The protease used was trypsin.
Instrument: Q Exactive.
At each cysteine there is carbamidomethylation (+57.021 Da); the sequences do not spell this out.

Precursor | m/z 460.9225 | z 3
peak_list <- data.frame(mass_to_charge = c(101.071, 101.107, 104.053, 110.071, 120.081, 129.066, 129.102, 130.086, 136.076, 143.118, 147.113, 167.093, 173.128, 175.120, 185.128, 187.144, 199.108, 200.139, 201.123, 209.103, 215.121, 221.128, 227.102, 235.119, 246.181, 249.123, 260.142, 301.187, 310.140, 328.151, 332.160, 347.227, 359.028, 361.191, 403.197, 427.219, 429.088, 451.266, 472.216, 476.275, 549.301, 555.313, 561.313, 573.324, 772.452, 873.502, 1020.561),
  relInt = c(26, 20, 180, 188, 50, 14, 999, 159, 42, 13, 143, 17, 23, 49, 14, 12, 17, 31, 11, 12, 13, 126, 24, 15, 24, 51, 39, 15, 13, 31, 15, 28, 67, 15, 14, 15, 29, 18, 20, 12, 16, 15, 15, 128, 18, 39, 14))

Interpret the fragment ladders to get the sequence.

The uncharged mass of the precursor at m/z 460.9225 (3+) is 1379.746 Da.

Stepping through the y ions from the C-terminus, beginning from water plus a proton (19.018):
y1 147.113: +128.095 = K
y2 246.181: +99.068 = V
y3 347.227: +101.046 = T
y4 476.275: +129.048 = E
y5 573.324: +97.049 = P
y7 772.452: +199.128 = a gap (could be A + K, in either order)
y8 873.502: +101.050 = T
y9 1020.561: +147.059 = F
Last y ion to whole peptide (MH+): 360.19 = an unresolved gap

Reading from the N-terminal end, the b series starts at a proton (1.007):
b2 260.142: +259.135 = a gap (could be K + M, in either order)
b3 361.191: +101.049 = T

Together the steps give <gap 259.135>TFT<gap 199.128>PETVK, with each open stretch written as its mass.

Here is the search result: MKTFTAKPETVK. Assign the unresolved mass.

The gap of 259.135 is MK, calculated 259.135.
The gap of 199.128 is AK, calculated 199.132.
Peptide mass: 1379.748 Da (calculated).

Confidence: 99%
Fragment matches:
101.107: Imm-K
104.053: Imm-M
120.081: Imm-F
129.102: y1-H2O
130.086: y1-NH3
147.113: y1
246.181: y2
260.142: b2
301.187: internal TAK
310.140: internal PET-H2O
328.151: internal PET
332.160: b6-NH3++
347.227: y3
361.191: b3
427.219: internal PETV
476.275: y4
555.313: y5-H2O
561.313: y10++
573.324: y5
772.452: y7
873.502: y8
1020.561: y9